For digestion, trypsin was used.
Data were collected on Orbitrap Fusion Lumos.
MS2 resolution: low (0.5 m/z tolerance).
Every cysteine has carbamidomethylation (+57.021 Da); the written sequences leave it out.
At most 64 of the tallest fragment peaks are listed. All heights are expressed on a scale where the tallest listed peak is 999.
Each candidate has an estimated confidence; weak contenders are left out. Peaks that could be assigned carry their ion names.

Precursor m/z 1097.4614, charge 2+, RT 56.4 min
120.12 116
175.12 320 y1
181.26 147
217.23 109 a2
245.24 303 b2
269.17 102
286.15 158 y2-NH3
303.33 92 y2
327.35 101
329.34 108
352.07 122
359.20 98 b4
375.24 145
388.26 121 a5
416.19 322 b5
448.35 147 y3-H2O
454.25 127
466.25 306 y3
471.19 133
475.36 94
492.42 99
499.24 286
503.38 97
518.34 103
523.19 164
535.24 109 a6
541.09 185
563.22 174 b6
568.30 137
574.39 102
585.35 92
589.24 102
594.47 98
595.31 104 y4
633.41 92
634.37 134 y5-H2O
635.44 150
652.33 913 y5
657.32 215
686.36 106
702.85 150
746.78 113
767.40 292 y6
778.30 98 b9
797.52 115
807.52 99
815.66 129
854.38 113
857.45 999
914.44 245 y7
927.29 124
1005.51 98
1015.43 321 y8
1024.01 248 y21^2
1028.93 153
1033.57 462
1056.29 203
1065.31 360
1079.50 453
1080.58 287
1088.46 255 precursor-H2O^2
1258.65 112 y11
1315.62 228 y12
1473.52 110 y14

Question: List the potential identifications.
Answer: M(+15.99)PGGGFSAGTGGGETFDGEYQR
Estimated probability: 99%

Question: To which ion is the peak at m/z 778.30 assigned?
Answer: The peak at m/z 778.30 is the ion b9, which here means the first 9 residues (MPGGGFSAG), charge 1+.

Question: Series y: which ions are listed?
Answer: y1, y2, y3, y4, y5, y6, y7, y8, y11, y12, y14 and y21.

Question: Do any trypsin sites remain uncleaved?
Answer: Missed cleavages: none.